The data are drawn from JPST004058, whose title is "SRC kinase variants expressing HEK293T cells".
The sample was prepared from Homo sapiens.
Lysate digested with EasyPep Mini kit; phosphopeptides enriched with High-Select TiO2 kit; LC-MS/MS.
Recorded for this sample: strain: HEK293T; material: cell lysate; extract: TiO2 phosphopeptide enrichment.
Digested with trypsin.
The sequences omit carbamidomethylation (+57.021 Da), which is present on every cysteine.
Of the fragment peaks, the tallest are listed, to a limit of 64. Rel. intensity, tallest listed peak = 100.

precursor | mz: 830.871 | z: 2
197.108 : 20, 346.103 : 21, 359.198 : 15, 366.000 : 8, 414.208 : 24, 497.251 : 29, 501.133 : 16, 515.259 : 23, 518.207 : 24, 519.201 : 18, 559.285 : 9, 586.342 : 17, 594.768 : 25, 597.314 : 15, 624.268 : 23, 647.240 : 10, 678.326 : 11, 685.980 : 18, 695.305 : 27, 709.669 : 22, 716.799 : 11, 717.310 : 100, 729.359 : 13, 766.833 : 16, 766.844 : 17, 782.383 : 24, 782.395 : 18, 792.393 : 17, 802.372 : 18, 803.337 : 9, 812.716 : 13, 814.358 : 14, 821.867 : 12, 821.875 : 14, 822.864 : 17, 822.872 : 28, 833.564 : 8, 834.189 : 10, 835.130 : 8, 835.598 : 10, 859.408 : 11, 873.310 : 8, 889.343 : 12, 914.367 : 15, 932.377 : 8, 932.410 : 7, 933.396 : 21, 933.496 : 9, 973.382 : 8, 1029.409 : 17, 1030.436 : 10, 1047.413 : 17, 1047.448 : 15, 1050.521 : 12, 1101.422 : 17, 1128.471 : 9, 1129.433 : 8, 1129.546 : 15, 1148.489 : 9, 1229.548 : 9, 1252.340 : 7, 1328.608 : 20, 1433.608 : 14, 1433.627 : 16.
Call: GAVWTVDEREY[Phospho]QK (very strong)
Modifications: phosphorylation on Y11
Formula: C70H106N19O26P
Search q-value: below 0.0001
Protein match: Forkhead box protein P4 (FOXP4, Q8IVH2)
Taxon: Homo sapiens
Precursor neutral mass: 1659.727 Da
Peak labels: 414.21 is b4, 497.25 is b5-H2O, 515.26 is b5, 518.21 is y3, 624.27 is y9++, 647.24 is y4, 717.31 is y10++, 729.36 is b7, 766.84 is y11++, 802.37 is y12++, 803.34 is y5, 821.87 is precursor-H2O++, 914.37 is y6-H2O, 932.38 is y6, 1029.41 is y7-H2O, 1047.41 is y7, 1128.47 is y8-H2O, 1433.61 is y10